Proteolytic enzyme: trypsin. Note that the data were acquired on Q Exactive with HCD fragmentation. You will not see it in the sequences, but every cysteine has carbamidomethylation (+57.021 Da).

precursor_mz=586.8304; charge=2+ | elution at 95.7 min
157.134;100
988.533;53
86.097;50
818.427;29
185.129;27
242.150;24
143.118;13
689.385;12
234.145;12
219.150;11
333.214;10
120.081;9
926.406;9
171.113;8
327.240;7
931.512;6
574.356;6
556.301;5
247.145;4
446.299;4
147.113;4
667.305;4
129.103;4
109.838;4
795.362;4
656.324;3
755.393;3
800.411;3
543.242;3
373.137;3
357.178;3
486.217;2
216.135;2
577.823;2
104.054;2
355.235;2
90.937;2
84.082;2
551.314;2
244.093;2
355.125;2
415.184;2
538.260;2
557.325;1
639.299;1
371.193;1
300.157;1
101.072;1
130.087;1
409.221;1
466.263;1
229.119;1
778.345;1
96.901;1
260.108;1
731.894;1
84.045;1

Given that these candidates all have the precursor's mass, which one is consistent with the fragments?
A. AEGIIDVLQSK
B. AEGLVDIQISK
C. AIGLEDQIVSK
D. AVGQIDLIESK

C. Match counts for b and y ions: 6 for A, 4 for B, 14 for C and 4 for D.

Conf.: firm
Peak annotations: Imm-E-H2O = 84.045, Imm-K-NH3 = 84.082, Imm-L/I = 86.097, Imm-Q = 101.072, y1-H2O = 129.103, y1-NH3 = 130.087, int. IG-CO = 143.118, y1 = 147.113, a2 = 157.134, int. IG = 171.113, b2 = 185.129, y2-H2O = 216.135, y2 = 234.145, b3 = 242.150, int. DQ = 244.093, int. GLE = 300.157, a4 = 327.240, y3 = 333.214, int. EDQ-H2O = 355.125, b4 = 355.235, int. DQI = 357.178, int. EDQ = 373.137, int. GLED = 415.184, y4 = 446.299, y8++ = 466.263, int. LEDQ = 486.217, y10++ = 551.314, y5-NH3 = 557.325, y5 = 574.356, precursor-H2O++ = 577.823, y6 = 689.385, y7-H2O = 800.411, y7 = 818.427, y8 = 931.512, y9 = 988.533